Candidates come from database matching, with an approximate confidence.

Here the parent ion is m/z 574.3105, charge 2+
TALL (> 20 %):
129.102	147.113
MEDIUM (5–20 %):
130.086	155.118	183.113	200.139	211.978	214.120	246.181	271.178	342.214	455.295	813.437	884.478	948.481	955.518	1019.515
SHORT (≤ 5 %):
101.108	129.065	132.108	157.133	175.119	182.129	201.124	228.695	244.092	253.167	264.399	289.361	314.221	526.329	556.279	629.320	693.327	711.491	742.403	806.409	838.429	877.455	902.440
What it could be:
1. KAAALANM[Oxidation]DVK: 99%
PTMs: oxidation on M8
Molecular formula: C48H86N14O16S
Precursor error: -0.2 ppm
Explained intensity: 80%
Protein match: Aspartate ammonia-lyase (ansB, P26899)
Protein positions: 57-67
Measured neutral mass: 1146.606 Da
Stretches of unproven order: N7-D9
Ion assignments: 101.11 is a1; 129.10 is y1-H2O; 130.09 is y1-NH3; 147.11 is y1; 182.13 is b2-H2O; 183.11 is b2-NH3; 200.14 is b2; 214.12 is int. AAA; 246.18 is y2; 253.17 is b3-H2O; 271.18 is b3; 314.22 is a4; 342.21 is b4; 455.30 is b5; 526.33 is b6; 693.33 is y6; 806.41 is y7; 877.46 is y8; 884.48 is y9-CH4SO; 902.44 is b9; 948.48 is y9; 955.52 is y10-CH4SO; 1019.52 is y10

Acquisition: Species: Bacillus subtilis subsp. subtilis str. 168. Recorded for this sample: strain: 168. Digested with trypsin. Acquisition instrument: Q Exactive.